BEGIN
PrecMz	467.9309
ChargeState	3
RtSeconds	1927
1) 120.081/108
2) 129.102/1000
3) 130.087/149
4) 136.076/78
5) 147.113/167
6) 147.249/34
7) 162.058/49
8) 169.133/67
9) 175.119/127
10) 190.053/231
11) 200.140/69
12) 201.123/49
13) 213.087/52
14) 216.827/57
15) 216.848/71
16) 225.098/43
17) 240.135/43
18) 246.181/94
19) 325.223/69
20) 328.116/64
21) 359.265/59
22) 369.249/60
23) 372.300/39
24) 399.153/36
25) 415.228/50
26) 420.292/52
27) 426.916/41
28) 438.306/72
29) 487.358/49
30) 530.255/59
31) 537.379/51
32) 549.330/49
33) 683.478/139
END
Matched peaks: 147.113 y1+ +K, 246.181 y2+ +V, 359.265 y3+ +L, 487.358 y4+ +K, 683.478 y6+ +PV, 190.053 b1+ +[+42.0106]-M[+15.9949], 129.102 y1-H2O+, 130.087 y1-NH3+, 328.116 b3-CH4SO+, 399.153 b4-CH4SO+, 162.058 a1+, 325.223 int. PVK, 415.228 int. SAKQ, 438.306 int. PVKL, 537.379 int. PVKLV
Rank 1: [+42.0106]-M[+15.9949]DSAKQPVKLVK - very strong
Modifications: acetylation on the N-terminus and oxidation on M1; Precursor mass error: +0.8 ppm; Bond coverage: 6 of 11; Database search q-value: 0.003; Neutral mass: 1400.771 Da; Order taken from the database: D2-Q6, P7-V8

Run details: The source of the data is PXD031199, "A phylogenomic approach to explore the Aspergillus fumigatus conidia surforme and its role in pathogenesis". Recorded for this sample: material: conidial surface peptides (trypsin shaving); medium: potato dextrose agar. The peptides come from proteins digested with trypsin. Spectra from Q Exactive HF.